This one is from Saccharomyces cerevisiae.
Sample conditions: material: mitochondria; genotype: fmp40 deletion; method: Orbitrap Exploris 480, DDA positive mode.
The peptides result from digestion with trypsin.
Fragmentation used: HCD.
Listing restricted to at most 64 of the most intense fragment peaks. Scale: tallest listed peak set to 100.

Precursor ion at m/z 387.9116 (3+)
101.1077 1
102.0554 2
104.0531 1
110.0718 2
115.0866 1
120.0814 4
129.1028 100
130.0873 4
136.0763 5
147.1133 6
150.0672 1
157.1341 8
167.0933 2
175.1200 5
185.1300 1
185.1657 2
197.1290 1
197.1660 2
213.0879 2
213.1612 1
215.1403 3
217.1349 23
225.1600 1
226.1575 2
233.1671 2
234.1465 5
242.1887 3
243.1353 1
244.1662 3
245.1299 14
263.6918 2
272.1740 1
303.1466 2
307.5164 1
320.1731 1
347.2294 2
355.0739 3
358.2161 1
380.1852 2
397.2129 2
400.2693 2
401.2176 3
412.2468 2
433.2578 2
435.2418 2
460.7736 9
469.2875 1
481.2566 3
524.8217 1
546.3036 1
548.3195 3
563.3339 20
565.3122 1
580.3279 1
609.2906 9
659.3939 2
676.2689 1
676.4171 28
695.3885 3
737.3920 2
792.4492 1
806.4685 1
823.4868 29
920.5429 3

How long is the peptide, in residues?
9 amino acid residues.

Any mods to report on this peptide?
No modifications to list.

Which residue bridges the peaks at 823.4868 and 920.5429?
The gap equals 97.0561 and corresponds to proline (P), which has a residue mass of 97.0528.

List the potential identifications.
LKPFIYRPK - 99%

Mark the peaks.
129.1028	y1-18
823.4868	y6
676.4171	y5
563.3339	y4
460.7736	y7^2
147.1133	y1
136.0763	immonium Y
120.0814	immonium F
130.0873	y1-17
920.5429	y7
242.1887	b2
244.1662	y2
433.2578	int IYR
659.3939	y5-17
400.2693	y3
226.1575	y2-18
412.2468	y6^2
546.3036	y4-17
580.3279	int FIYR
101.1077	immonium K
524.8217	y8^2
307.5164	y7^3
358.2161	int PFI
225.1600	b2-17
469.2875	b4-17